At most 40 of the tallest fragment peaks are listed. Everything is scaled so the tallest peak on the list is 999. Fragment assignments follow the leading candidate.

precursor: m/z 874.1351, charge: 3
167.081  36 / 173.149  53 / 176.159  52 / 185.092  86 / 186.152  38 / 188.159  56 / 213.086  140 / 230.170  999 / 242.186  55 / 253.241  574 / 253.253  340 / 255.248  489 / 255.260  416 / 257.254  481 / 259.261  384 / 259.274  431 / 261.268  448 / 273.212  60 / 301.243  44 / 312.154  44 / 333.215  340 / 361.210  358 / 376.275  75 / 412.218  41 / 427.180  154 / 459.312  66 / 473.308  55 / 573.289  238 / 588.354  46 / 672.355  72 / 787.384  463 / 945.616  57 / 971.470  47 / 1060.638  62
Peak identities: 376.28 is y1 +K[TMT6plex] | 361.21 is b1 +[TMT6plex]-M | 573.29 is b3 +PD | 672.36 is b4 +V | 787.38 is b5 +D | 971.47 is b7 +PS | 459.31 is y2-CH4SO | 588.35 is y3-CH4SO | 945.62 is y4-CH4SO | 1060.64 is y5-CH4SO | 333.22 is a1 | 312.15 is int. PDV | 412.22 is int. PSVQ | 427.18 is int. PDVD | 230.17 is whole tag
Possible sequences:
#1 [TMT6plex]-MPDVDPSVQANLDK[TMT6plex]EM[Oxidation]K[TMT6plex]: good, 90%
Modifications: a TMT 6/10/11-plex tag on the N-terminus, a TMT 6/10/11-plex tag on K14, oxidation on M16 and a TMT 6/10/11-plex tag on K17 | Cleavages seen: 6 of 16 | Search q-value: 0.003 | Precursor neutral mass: 2619.383 Da | Residues the ladder does not order: P2-D3, P6-S7, V8-M16

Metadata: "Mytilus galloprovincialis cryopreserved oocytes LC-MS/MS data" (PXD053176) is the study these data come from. Species of origin: Mytilus galloprovincialis. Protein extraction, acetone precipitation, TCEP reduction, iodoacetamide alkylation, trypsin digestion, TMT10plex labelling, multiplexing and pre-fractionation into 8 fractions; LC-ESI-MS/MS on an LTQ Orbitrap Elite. Sample conditions: material: oocytes; multiplexed conditions: seawater control, DMSO 1.5 M, ethylene glycol 1.5 M, each cryoprotectant with flash freezing or monitored slow freezing; fraction: 5. Digestion enzyme: trypsin. Acquisition instrument: LTQ Orbitrap Elite.